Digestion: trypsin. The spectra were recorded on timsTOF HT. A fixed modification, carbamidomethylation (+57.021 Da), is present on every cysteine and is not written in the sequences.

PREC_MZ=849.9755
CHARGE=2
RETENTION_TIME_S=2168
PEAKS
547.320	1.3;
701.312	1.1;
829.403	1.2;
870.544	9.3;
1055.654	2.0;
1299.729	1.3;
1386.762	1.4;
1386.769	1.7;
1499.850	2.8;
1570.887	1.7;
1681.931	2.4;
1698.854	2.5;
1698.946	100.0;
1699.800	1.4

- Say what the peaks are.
  547.320 y_5, 870.544 y_8, 1055.654 y_10, 1299.729 y_12, 1386.762 y_13, 1499.850 y_14, 1570.887 y_15, 701.312 b_8, 829.403 b_9, 1698.946 p

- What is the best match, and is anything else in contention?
  GAALSEDGKPIIAITSR
Estimated confidence: 0.99
Alternative assignments: none found

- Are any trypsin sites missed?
  Zero missed sites.

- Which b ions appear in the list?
  b8 and b9.

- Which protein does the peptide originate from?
  Acetyl-CoA hydrolase/transferase family protein (D1631_15120, A0A3M7THZ5), residues 337 to 353 (other genes whose proteins hold it: 1).